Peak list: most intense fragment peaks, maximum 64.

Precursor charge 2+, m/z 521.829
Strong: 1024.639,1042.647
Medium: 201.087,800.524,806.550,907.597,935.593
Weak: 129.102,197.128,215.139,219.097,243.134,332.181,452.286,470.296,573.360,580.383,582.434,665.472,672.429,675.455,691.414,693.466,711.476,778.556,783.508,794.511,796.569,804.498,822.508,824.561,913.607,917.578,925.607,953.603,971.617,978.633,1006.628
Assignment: EIKVKLIEA (near certain, 99%)
Mods: none
Formula: C48H87N11O14
Backbone bonds with an ion: 7 of 8
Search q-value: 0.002
Organism: Homo sapiens
Labelled peaks: 1042.647 is precursor; 800.524 is y7; 806.550 is b7-H2O; 201.087 is y2-H2O; 935.593 is b8-H2O; 215.139 is a2; 693.466 is b6-H2O; 913.607 is y8; 672.429 is y6; 953.603 is b8; 824.561 is b7; 711.476 is b6; 573.360 is y5; 452.286 is b4-H2O; 219.097 is y2; 243.134 is b2; 580.383 is b5-H2O; 796.569 is a7; 925.607 is a8; 332.181 is y3; 470.296 is b4

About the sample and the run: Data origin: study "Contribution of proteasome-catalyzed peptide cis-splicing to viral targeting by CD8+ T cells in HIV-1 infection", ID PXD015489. Sample: Homo sapiens. Recorded for this sample: strain: C8166; material: T cell line cells; treatment: uninfected; extract: HLA class I-bound peptides (W6/32 immunoprecipitation). Undigested sample; no protease applied. Measurements were performed with Orbitrap Fusion Lumos as the instrument.